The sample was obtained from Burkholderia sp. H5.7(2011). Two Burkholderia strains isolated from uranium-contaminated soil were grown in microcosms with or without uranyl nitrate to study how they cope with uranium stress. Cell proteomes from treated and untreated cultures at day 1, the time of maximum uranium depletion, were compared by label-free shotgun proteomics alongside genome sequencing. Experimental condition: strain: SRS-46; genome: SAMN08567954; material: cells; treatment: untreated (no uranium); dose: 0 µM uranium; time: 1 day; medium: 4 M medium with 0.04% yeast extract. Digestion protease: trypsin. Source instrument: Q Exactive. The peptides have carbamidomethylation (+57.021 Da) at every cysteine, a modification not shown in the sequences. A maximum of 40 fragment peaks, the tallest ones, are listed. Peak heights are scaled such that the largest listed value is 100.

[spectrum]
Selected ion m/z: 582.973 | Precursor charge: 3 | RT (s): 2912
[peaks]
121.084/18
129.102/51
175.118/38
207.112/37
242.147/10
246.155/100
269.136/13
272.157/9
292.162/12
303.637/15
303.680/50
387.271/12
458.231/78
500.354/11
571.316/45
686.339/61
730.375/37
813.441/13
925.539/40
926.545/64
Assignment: AGLTGFTVSNLDLPDAR (0.90)
Chemical formula: C76H123N21O26
Theoretical neutral mass: 1745.8948 Da
Intensity explained: 48%
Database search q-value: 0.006
Residues the ladder does not order: A1-L3, T4-L11, P14-D15
Assigned peaks: {"175.118": "y1", "246.155": "y2", "458.231": "y4", "571.316": "y5", "686.339": "y6", "242.147": "b3", "272.157": "int. GLT"}